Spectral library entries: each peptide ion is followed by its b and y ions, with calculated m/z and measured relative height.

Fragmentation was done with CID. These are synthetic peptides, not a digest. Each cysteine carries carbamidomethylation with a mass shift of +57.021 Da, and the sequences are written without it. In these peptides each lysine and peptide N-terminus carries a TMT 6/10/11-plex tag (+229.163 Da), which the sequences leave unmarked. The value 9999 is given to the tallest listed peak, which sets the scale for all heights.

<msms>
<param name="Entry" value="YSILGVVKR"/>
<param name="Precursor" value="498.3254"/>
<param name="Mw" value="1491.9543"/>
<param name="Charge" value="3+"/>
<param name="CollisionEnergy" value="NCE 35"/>
<MZ>175.119 266.692 316.226 365.760 393.234 394.271 450.813 480.266 507.355 532.377 550.871 593.350 631.445 659.929 706.434 730.514 763.455 787.535 862.524 900.619 961.592 1100.735</MZ>
<rel>2700 200 500 1100 1400 2500 900 2199 800 700 5200 5097 1000 9999 1700 200 5200 1300 2099 500 600 200</rel>
<label>"y1" "y2++" "y3++" "y4++" "b1" "y5++" "y6++" "b2" "y7++" "y2" "y8++" "b3" "y3" "b8++" "b4" "y4" "b5" "y5" "b6" "y6" "b7" "y8"</label>
</msms>

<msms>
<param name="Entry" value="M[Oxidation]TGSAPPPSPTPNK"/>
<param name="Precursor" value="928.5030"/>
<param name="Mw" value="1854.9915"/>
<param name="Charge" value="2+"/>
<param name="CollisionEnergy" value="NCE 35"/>
<MZ>376.276 377.206 478.253 533.808 535.275 582.335 587.371 617.853 622.307 693.344 785.472 790.397 872.504 887.449 969.557 1066.609 1071.534 1163.662 1234.699 1269.635 1378.753 1479.800 1480.730</MZ>
<rel>300 200 100 400 200 1200 2099 200 1100 4799 1800 500 300 1600 1100 1700 600 9999 500 500 200 200 200</rel>
<label>"y1" "b1" "b2" "y8++" "b3" "y9++" "y3" "y10++" "b4" "b5" "y5" "b6" "y6" "b7" "y7" "y8" "b9" "y9" "y10" "b11" "y12" "y13" "b13"</label>
</msms>

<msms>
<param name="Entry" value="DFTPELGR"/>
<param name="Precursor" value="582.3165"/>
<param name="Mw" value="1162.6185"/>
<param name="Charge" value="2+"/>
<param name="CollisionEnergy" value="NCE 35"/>
<MZ>175.119 232.140 345.224 492.266 571.320 593.313 672.367 690.366 819.409 932.493 989.514</MZ>
<rel>600 100 7997 1400 1600 2500 1000 100 9999 1300 1200</rel>
<label>"y1" "y2" "y3" "b2" "y5" "b3" "y6" "b4" "b5" "b6" "b7"</label>
</msms>

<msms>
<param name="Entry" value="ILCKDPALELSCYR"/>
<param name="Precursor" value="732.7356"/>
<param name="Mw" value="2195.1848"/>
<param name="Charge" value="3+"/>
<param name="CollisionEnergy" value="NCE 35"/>
<MZ>343.254 456.338 487.317 544.831 585.245 628.875 685.418 698.329 749.939 806.481 827.372 849.997 870.934 927.476 940.456 1011.493 1088.654 1108.546</MZ>
<rel>300 100 200 9999 100 400 200 300 400 200 200 100 100 600 200 200 100 3300</rel>
<label>"b1" "b2" "b4++" "b5++" "y4" "b7++" "b8++" "y5" "b9++" "b10++" "y6" "b11++" "y12++" "y13++" "y7" "y8" "b5" "y9"</label>
</msms>